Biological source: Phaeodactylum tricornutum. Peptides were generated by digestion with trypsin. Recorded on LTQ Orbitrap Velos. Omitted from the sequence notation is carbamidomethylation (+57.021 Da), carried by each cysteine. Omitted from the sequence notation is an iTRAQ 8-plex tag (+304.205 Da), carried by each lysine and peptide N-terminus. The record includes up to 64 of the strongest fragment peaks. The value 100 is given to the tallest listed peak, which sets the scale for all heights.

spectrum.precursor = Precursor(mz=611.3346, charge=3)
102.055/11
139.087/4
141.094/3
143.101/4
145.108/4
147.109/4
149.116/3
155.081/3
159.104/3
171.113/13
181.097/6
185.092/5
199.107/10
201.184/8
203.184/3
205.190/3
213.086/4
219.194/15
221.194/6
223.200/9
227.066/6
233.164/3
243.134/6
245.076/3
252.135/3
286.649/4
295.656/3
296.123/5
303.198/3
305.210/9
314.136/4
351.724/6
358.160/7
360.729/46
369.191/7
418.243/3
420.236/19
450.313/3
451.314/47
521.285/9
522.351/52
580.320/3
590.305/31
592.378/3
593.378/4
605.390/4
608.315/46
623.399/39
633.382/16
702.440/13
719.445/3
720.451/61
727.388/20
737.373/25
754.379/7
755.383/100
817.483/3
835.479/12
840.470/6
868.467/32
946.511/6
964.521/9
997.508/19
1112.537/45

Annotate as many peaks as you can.
* 102.055 = Imm-E
* 171.113 = internal-PT-CO
* 181.097 = internal-PT-H2O
* 185.092 = internal-DP-CO
* 199.107 = internal-PT
* 213.086 = internal-DP
* 227.066 = internal-ED-H2O
* 243.134 = internal-IE
* 245.076 = internal-ED
* 303.198 = y3-H2O++
* 305.210 = whole tag
* 351.724 = y4-H2O++
* 358.160 = internal-IED
* 360.729 = y4++
* 418.243 = y5++
* 420.236 = b1
* 451.314 = y1
* 521.285 = b2
* 522.351 = y2
* 580.320 = a3
* 590.305 = b3-H2O
* 605.390 = y3-H2O
* 608.315 = b3
* 623.399 = y3
* 702.440 = y4-H2O
* 720.451 = y4
* 727.388 = a4
* 737.373 = b4-H2O
* 755.383 = b4
* 835.479 = y5
* 840.470 = a5
* 868.467 = b5
* 946.511 = y6-H2O
* 964.521 = y6
* 997.508 = b6
* 1112.537 = b7

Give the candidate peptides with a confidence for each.
DTSFIEDPTAK
Probability: 99%

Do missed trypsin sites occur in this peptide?
No missed cleavages.

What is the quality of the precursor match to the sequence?
The expected m/z is 611.3348, making the error -0.3 ppm.

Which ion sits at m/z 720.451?
For m/z 720.451, the assignment is y4: the last 4 residues (PTAK), charge 1+.

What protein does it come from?
CBS domain-containing protein (PTTT1_LOCUS1712, A0A8J9TCN4), residues 126 to 136.